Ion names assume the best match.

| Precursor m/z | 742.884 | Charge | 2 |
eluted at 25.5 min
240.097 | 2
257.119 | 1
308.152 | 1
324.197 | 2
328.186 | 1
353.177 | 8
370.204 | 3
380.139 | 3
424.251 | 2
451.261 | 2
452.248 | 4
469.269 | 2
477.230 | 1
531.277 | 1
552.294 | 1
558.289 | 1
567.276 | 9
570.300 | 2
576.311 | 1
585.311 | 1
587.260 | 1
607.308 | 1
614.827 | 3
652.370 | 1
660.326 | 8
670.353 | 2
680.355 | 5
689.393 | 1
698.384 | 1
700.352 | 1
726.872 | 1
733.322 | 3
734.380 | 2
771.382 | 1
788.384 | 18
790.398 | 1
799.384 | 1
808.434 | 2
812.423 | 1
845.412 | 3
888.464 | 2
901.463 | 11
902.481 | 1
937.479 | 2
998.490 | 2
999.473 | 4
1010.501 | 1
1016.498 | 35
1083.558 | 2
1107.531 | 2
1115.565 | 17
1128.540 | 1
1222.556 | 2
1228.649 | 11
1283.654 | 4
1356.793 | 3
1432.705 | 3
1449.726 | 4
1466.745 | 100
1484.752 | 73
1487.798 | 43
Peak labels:
| m/z | ion |
|---|---|
| 531.277 | y_4 |
| 660.326 | y_5 |
| 788.384 | y_6 |
| 901.463 | y_7 |
| 1016.498 | y_8 |
| 1115.565 | y_9 |
| 558.289 | y_9^2 |
| 1228.649 | y_10 |
| 614.827 | y_10^2 |
| 257.119 | b_2 |
| 370.204 | b_3 |
| 469.269 | b_4 |
| 998.490 | y_8-H2O |
| 999.473 | y_8-NH3 |
| 670.353 | y_11-NH3^2 |
| 240.097 | b_2-NH3 |
| 353.177 | b_3-NH3 |
| 451.261 | b_4-H2O |
| 452.248 | b_4-NH3 |
| 567.276 | b_5-NH3 |
| 680.355 | b_6-NH3 |
| 734.380 | prec-NH3^2 |
| 1484.752 | prec |
| 328.186 | internal-LVD |
Sequence: QQLVDLQEQVER
Conf.: 99%
Molecular formula: C62H105N19O23 | Matched intensity: 52% | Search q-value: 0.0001 | Protein: Myosin-2 (PDIGIT_LOCUS6387, A0A9W4XIM7) | Protein's organism: Periconia digitata | Measured neutral mass: 1483.753 Da | Residues the ladder does not order: Q9-R12

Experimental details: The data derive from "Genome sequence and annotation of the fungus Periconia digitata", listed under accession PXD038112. Species sampled: Periconia digitata. Recorded for this sample: strain: Y3 (CNCM I-4278); material: mycelium. The proteins had been digested by trypsin. Spectra from timsTOF Pro.